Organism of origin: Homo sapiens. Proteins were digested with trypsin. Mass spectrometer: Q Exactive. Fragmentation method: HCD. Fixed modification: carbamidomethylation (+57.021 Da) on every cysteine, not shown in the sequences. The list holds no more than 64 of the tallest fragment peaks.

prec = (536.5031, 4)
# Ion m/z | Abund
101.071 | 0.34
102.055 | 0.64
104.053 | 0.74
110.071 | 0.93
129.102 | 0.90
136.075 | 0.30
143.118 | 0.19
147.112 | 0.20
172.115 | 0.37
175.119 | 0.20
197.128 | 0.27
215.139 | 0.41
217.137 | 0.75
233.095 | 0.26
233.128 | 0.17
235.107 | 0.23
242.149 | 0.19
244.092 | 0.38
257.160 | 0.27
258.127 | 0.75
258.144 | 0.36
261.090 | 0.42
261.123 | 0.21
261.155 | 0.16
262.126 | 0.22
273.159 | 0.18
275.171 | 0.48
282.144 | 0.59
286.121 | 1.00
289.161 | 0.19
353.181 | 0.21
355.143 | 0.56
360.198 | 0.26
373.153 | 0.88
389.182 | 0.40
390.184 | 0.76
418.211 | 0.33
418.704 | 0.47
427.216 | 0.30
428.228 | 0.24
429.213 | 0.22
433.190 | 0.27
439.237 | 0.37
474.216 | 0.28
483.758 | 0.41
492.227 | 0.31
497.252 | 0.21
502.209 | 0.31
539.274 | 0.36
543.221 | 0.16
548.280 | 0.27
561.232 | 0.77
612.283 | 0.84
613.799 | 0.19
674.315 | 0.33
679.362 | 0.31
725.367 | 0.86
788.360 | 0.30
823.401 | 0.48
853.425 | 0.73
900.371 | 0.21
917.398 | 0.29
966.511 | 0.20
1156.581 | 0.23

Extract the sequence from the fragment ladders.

The precursor m/z of 536.5031 at charge 4+ translates to a neutral mass of 2141.983 Da.

The y ladder begins at 19.018 (water plus a proton) and is read from the C-terminus:
y1 175.119: +156.101 = R
y2 289.161: +114.042 = N
y3 360.198: +71.037 = A
y4 497.252: +137.054 = H
y5 612.283: +115.031 = tentatively D
y6 725.367: +113.084 = L/I
y7 853.425: +128.058 = Q
y8 966.511: +113.086 = L/I
Last y ion to MH+: 1176.48 = a stretch that the mass alone does not identify

Here is the b series, read from the N-terminus and starting from a proton (1.007):
b 389.182: +388.175 = a stretch that the mass alone does not identify
b 561.232: +172.050 = tentatively D + G, order unknown
b 674.315: +113.083 = L/I
b 788.360: +114.045 = N
b 917.398: +129.038 = E

Joining the ladders at b 917.398 and y 966.511: 260.09 = tentatively E + M, order unknown

Combined: [gap 388.175][gap 172.050]LNE[gap 260.09]LQL[gap 115.031]HANR. These steps give only the mass of each gap. Mass does not tell L from I, so L stands for either.

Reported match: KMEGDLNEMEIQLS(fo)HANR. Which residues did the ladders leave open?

Gap 388.175 -> KME (388.178)
Gap 172.050 -> GD (172.048)
Gap 260.09 -> ME (260.083)
Gap 115.031 -> S(fo) (115.027)
Whole peptide: calculated 2141.983 Da, measured 2141.983.

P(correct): 90%
Assignments:
m/z 101.071: Q immonium
m/z 102.055: E immonium
m/z 104.053: M immonium
m/z 110.071: H immonium
m/z 175.119: y1
m/z 289.161: y2
m/z 360.198: y3
m/z 389.182: b3
m/z 418.211: y7-H2O 2+
m/z 418.704: y7-NH3 2+
m/z 427.216: y7 2+
m/z 483.758: y8 2+
m/z 497.252: y4
m/z 539.274: y9-H2O 2+
m/z 543.221: b5-H2O
m/z 548.280: y9 2+
m/z 561.232: b5
m/z 612.283: y5
m/z 613.799: y10 2+
m/z 674.315: b6
m/z 725.367: y6
m/z 788.360: b7
m/z 853.425: y7
m/z 900.371: b8-NH3
m/z 917.398: b8
m/z 966.511: y8